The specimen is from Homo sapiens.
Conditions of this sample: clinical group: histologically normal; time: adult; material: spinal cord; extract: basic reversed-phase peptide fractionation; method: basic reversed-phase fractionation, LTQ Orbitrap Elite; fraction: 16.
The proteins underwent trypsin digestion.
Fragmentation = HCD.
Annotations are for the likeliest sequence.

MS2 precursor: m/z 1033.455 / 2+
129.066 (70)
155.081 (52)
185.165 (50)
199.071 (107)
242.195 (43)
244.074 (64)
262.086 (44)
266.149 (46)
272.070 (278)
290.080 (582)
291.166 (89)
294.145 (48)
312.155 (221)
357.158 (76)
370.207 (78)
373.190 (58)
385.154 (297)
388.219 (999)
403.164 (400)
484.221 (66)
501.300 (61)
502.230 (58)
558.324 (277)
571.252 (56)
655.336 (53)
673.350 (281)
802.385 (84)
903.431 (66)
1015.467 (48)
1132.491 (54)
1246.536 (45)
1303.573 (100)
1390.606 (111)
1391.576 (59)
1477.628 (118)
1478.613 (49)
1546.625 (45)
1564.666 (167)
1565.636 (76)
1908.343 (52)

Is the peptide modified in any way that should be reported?
Yes, as follows: carbamidomethylation on C2 and deamidation on N14.

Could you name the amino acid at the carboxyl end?
Lysine, i.e. K.

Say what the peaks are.
291.166 y3 +GSK | 388.219 y4 +P | 501.300 y5 +L | 558.324 y6 +G | 673.350 y7 +N(+0.98) | 802.385 y8 +E | 903.431 y9 +T | 1132.491 y11 +DN | 1246.536 y12 +N | 1303.573 y13 +G | 1390.606 y14 +S | 1477.628 y15 +S | 1564.666 y16 +S | 290.080 b2 +EC(+57.02) | 403.164 b3 +L | 502.230 b4 +V | 370.207 y4-H2O | 655.336 y7-H2O | 272.070 b2-H2O | 385.154 b3-H2O | 484.221 b4-H2O | 571.252 b5-H2O | 262.086 a2 | 155.081 internal PG | 373.190 internal C(+57.02)LV

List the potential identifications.
1) EC(+57.02)LVSSSGNDNTEN(+0.98)GLPGSK [firm]